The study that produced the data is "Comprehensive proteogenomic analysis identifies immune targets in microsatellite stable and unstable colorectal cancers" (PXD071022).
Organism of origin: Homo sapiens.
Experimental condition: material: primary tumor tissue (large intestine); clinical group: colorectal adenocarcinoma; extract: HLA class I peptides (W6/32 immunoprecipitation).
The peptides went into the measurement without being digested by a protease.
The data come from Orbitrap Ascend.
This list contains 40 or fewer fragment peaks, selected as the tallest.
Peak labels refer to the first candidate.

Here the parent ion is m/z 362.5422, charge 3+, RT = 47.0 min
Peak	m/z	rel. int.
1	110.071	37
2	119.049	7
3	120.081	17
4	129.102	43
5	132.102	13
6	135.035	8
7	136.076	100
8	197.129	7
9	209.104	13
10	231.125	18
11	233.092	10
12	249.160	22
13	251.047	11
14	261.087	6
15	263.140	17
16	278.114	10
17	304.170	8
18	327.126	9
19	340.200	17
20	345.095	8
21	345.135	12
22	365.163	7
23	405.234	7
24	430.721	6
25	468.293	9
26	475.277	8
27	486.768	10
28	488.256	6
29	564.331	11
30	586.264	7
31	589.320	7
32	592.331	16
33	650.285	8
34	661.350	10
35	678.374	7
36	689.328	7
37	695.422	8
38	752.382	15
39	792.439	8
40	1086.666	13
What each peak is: 132.102 -> y1; 340.200 -> y3; 468.293 -> y4; 695.422 -> y6; 405.234 -> y7 2+; 486.768 -> y8 2+; 792.439 -> y7-NH3; 249.160 -> a2; 209.104 -> internal HA; 278.114 -> internal YN; 110.071 -> imm(H); 136.076 -> imm(Y)
Peptide matches: {"LYNNIKHAL": 0.99}
Formula: C50H80N14O13
Intensity explained: 45%
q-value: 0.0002
Protein: FACT complex subunit SPT16 (SUPT16H, Q9Y5B9)
Precursor neutral mass: 1084.605 Da